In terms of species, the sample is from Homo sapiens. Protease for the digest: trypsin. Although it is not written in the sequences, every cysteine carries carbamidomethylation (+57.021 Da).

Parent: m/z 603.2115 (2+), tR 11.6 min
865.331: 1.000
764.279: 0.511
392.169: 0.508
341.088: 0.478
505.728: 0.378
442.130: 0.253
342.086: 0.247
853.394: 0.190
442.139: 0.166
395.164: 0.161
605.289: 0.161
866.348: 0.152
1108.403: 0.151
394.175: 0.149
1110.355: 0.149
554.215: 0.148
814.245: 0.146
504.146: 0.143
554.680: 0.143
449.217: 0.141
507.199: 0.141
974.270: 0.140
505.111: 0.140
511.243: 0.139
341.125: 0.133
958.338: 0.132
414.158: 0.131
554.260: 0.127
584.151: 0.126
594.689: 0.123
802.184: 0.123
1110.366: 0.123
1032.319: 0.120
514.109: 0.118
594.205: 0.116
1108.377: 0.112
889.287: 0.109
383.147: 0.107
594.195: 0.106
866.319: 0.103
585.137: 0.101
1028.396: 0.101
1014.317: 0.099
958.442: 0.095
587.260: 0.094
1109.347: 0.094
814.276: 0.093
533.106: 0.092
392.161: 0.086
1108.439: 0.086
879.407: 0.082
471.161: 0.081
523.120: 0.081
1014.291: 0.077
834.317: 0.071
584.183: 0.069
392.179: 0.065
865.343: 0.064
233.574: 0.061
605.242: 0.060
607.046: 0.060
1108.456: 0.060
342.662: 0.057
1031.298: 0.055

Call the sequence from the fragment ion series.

Precursor neutral mass is 1204.408 Da (m/z 603.2115, charge state 2+).

Series: y; read from: C-terminus; start: water plus a proton (19.018):
y ion 392.169: +373.151 = an unresolved gap
y ion 507.199: +115.030 = D
y ion 764.279: +257.080 = possibly C(+57.02) + P
y ion 865.331: +101.052 = T
y ion 1108.377: +243.046 = Y(+79.97)
End of the y ladder to MH+: 97.04 = P

Beginning at a proton (1.007), read the b ions from the N-terminus:
b ion 341.088: +340.081 = an unresolved gap
b ion 442.139: +101.051 = T
b ion 814.245: +372.106 = an unresolved gap
b ion 974.270: +160.025 = C(+57.02)
b ion 1031.298: +57.028 = G
Going from the last b ion to the whole peptide (MH+ minus water): 156.11 = R

That gives PY[Phospho]T<gap 257.080>DCGR; these steps do not settle the rest.

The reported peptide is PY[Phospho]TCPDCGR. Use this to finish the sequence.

257.080 = C[Carbamidomethyl]P (calculated 257.083)
The whole peptide comes to 1204.404 Da, against 1204.408 measured.

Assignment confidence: confident, 99%
Peak labels: 341.088 [b2] | 392.169 [y3] | 442.139 [b3] | 505.111 [int. Y[Phospho]TC] | 507.199 [y4] | 554.215 [prec-H3PO4^2] | 554.680 [y8^2] | 584.151 [b4-H2O] | 594.205 [prec-H2O^2] | 594.689 [prec-NH3^2] | 764.279 [y6] | 814.245 [b6] | 865.331 [y7] | 974.270 [b7] | 1031.298 [b8] | 1108.377 [y8]